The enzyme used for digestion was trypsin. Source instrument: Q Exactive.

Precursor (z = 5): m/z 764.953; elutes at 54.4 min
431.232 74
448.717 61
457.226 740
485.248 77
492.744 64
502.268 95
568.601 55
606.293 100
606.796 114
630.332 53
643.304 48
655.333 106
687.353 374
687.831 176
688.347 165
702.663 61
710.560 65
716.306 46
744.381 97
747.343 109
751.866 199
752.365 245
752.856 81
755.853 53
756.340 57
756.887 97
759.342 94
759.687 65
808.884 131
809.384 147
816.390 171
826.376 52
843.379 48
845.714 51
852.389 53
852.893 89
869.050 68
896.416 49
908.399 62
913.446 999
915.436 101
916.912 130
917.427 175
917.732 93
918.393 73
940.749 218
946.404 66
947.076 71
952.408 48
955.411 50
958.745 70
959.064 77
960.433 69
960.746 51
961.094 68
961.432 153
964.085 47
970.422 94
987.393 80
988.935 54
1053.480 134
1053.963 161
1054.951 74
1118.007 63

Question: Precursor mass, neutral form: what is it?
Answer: Evaluating 5 × (m/z − 1.00728) gives 3819.729 Da.

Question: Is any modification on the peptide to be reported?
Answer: No, nothing to report.

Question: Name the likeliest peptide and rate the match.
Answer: RGPPRNYQQNYQNSESGEKNEGSESAPEGQAQQR
Match confidence: very high

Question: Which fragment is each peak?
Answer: 431.232 [y3], 448.717 [y8-NH3++], 457.226 [y8++], 485.248 [b8++], 492.744 [y9++], 502.268 [y4], 568.601 [b14+++], 606.293 [b10++], 606.796 [b10++ iso1], 630.332 [y5], 687.353 [y6], 687.831 [b11++], 702.663 [b18+++], 751.866 [b12++], 752.365 [b12++ iso1], 808.884 [b13++], 809.384 [b13++ iso1], 816.390 [y7], 826.376 [b21+++], 843.379 [b14-H2O++], 852.389 [b14++], 852.893 [b14++ iso1], 896.416 [y8-NH3], 908.399 [b15-NH3++], 913.446 [y8], 916.912 [b15++], 917.427 [b24+++], 946.404 [b25+++], 960.433 [b16++], 988.935 [b17++], 1053.480 [b18++]

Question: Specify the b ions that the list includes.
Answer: b8, b10, b11, b12, b13, b14, b15, b16, b17, b18, b21, b24 and b25.

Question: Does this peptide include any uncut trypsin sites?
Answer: The number of missed sites is 3: after R1, R5 and K19.

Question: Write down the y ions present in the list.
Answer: y3, y4, y5, y6, y7, y8 and y9.

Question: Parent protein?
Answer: Y-box-binding protein 1 (YBX1, P67809, Homo sapiens), residues 152 to 185 (shared; other genes: 1).